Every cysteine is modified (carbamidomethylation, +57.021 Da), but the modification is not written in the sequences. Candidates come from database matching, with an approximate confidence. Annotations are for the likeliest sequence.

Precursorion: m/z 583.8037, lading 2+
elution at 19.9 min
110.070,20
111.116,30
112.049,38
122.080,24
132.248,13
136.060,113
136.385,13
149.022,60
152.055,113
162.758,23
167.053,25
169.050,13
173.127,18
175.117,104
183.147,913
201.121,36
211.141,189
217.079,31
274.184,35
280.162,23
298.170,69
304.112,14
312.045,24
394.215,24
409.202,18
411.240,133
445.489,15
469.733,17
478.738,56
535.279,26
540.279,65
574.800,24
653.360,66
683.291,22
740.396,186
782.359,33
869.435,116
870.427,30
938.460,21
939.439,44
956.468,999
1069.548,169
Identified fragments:
175.117 → y1+ +R
274.184 → y2+ +V
411.240 → y3+ +H
540.279 → y4+ +E
653.360 → y5+ +L
740.396 → y6+ +S
869.435 → y7+ +E
956.468 → y8+ +S
478.738 → y8++
1069.548 → y9+ +I
535.279 → y9++
211.141 → b2+ +PI
298.170 → b3+ +S
394.215 → y3-NH3+
938.460 → y8-H2O+
939.439 → y8-NH3+
469.733 → y8-H2O++
280.162 → b3-H2O+
409.202 → b4-H2O+
183.147 → a2+
574.800 → prec-H2O++
173.127 → int IS-CO
201.121 → int IS
217.079 → int SE
304.112 → int SES
110.070 → immonium H
Putative IDs:
#1 PISESLEHVR: 0.99
Monoisotopic mass: 1165.6091 Da; Taxon: Bos taurus; Measured neutral mass: 1165.593 Da

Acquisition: Sample origin: Bos taurus. Sample conditions: strain: Sahiwal; material: spermatozoa. The proteins had been digested by trypsin. The instrument used was maXis.